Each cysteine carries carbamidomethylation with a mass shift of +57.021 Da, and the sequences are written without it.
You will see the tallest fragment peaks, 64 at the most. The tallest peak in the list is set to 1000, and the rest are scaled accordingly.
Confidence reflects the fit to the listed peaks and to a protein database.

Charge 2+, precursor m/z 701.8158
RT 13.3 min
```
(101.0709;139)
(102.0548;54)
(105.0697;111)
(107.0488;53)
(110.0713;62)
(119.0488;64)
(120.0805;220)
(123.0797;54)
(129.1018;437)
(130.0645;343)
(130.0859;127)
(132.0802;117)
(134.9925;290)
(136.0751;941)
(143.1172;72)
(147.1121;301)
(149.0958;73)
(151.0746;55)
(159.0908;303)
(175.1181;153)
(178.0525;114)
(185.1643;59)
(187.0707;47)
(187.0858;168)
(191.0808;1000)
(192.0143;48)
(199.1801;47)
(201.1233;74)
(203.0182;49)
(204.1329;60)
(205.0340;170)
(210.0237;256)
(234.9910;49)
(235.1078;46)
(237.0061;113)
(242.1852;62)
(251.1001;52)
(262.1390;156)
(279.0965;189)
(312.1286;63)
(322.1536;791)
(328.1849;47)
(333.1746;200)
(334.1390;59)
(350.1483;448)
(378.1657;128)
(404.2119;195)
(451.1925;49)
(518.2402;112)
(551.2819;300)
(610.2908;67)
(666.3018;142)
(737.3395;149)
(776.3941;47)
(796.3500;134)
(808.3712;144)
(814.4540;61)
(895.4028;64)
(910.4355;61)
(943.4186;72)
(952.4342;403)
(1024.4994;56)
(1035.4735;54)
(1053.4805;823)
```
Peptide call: YWTGSAADFAADK 0.99
Molecular formula: C64H87N15O21; Calculated mass: 1401.6201 Da; Precursor error: -2.2 ppm; Intensity explained: 57%; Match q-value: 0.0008; Precursor neutral mass: 1401.617 Da
Fragment assignments: imm. F (120.0805), y1-H2O (129.1018), y1-NH3 (130.0859), imm. Y (136.0751), y1 (147.1121), imm. W (159.0908), internal-AD (187.0707), y2 (262.1390), a2 (322.1536), y3 (333.1746), internal-ADF (334.1390), b2 (350.1483), y4 (404.2119), b3 (451.1925), y11-H2O²⁺ (518.2402), y5 (551.2819), y6 (666.3018), y7 (737.3395), y8 (808.3712), y9 (895.4028), y10 (952.4342), y11-H2O (1035.4735), y11 (1053.4805)

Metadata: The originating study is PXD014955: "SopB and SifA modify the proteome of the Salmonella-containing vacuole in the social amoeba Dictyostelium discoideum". Species in the dataset: Dictyostelium discoideum and Salmonella enterica subsp. enterica serovar Typhimurium str. 14028S. Sample details: fraction: gel slice 5. Digest: trypsin. Mass spectrometer Q Exactive, fragmentation HCD.